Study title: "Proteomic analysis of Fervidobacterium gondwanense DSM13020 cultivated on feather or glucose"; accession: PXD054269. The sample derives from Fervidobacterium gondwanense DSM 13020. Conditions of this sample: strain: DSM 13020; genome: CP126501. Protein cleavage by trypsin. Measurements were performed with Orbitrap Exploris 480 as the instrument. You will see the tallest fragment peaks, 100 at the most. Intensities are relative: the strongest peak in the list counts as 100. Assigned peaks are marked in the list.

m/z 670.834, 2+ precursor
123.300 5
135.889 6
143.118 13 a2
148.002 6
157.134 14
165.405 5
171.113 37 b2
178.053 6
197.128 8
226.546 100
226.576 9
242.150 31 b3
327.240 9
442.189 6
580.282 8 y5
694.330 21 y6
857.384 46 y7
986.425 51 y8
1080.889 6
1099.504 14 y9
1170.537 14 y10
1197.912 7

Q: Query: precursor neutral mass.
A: M = (m/z − 1.00728) × 2 = 1339.653 Da.

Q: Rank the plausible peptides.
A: VAAIEYNGGQYR
P(correct): 99%
Competing matches: -

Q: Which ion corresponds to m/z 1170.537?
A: m/z 1170.537 corresponds to y10, i.e. the last 10 residues (AIEYNGGQYR), charge 1+.

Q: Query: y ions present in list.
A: y5, y6, y7, y8, y9 and y10.